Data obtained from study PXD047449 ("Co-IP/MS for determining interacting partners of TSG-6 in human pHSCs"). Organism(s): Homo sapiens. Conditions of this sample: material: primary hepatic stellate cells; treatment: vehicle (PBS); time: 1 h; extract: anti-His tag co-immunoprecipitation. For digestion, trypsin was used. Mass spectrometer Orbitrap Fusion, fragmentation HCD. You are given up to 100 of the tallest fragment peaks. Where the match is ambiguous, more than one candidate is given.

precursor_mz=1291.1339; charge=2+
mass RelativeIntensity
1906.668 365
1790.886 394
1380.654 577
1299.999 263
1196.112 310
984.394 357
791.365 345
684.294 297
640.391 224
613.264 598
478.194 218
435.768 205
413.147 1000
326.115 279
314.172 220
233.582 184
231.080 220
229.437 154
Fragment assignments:
mz,ion
326.12,y2 +C[Trioxidation]R
413.15,y3 +S
613.26,y5 +SI
684.29,y6 +A
1380.65,y13
1790.89,y17
314.17,b3 +DVV
791.37,b7
Possible identities:
  DVVM[Oxidation]TQTPLSLPVSLGDQASISC[Trioxidation]R | 0.40